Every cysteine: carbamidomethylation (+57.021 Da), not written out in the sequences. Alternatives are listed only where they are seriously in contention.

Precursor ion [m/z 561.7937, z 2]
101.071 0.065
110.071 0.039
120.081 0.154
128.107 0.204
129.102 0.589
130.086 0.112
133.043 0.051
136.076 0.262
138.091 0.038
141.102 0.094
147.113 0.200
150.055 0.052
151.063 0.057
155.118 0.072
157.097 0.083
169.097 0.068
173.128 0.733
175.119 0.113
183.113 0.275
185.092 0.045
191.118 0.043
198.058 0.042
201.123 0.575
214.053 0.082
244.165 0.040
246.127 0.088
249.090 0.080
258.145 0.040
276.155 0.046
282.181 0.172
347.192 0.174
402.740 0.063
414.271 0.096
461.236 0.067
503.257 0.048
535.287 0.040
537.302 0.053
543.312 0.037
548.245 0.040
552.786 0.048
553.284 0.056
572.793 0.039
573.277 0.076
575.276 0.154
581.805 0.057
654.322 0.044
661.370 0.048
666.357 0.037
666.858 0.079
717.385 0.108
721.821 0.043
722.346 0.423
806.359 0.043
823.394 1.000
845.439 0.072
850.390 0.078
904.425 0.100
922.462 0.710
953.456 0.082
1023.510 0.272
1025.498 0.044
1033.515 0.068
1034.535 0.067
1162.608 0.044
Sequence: VTVTFNNAEK (0.99)
Elemental formula: C49H79N13O17
Theoretical neutral mass: 1121.5717 Da
Bonds covered: 9 of 9
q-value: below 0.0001
Measured neutral mass: 1121.573 Da
Fragment ions:
101.071 0.065 "unknown"
110.071 0.039 "unknown"
120.081 0.154 "imm. F"
128.107 0.204 "unknown"
129.102 0.589 "y1-H2O"
130.086 0.112 "y1-NH3"
133.043 0.051 "unknown"
136.076 0.262 "unknown"
138.091 0.038 "unknown"
141.102 0.094 "unknown"
147.113 0.200 "y1"
150.055 0.052 "unknown"
151.063 0.057 "unknown"
155.118 0.072 "unknown"
157.097 0.083 "unknown"
169.097 0.068 "unknown"
173.128 0.733 "a2"
175.119 0.113 "unknown"
183.113 0.275 "b2-H2O"
185.092 0.045 "unknown"
191.118 0.043 "unknown"
198.058 0.042 "unknown"
201.123 0.575 "b2"
214.053 0.082 "unknown"
244.165 0.040 "unknown"
246.127 0.088 "unknown"
249.090 0.080 "unknown"
258.145 0.040 "y2-H2O"
276.155 0.046 "y2"
282.181 0.172 "b3-H2O"
347.192 0.174 "y3"
402.740 0.063 "unknown"
414.271 0.096 "unknown"
461.236 0.067 "y4"
503.257 0.048 "y9-H2O++"
535.287 0.040 "unknown"
537.302 0.053 "unknown"
543.312 0.037 "unknown"
548.245 0.040 "unknown"
552.786 0.048 "p-H2O++"
553.284 0.056 "p-NH3++"
572.793 0.039 "unknown"
573.277 0.076 "unknown"
575.276 0.154 "y5"
581.805 0.057 "unknown"
654.322 0.044 "unknown"
661.370 0.048 "unknown"
666.357 0.037 "unknown"
666.858 0.079 "unknown"
717.385 0.108 "unknown"
721.821 0.043 "unknown"
722.346 0.423 "y6"
806.359 0.043 "unknown"
823.394 1.000 "y7"
845.439 0.072 "unknown"
850.390 0.078 "unknown"
904.425 0.100 "unknown"
922.462 0.710 "y8"
953.456 0.082 "unknown"
1023.510 0.272 "y9"
1025.498 0.044 "unknown"
1033.515 0.068 "unknown"
1034.535 0.067 "unknown"
1162.608 0.044 "unknown"

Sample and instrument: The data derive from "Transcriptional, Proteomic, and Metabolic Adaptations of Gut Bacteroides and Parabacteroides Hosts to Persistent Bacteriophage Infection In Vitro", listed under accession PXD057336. Cleaved with trypsin. Mass spectrometer: Orbitrap Exploris 480. Fragmentation method: HCD.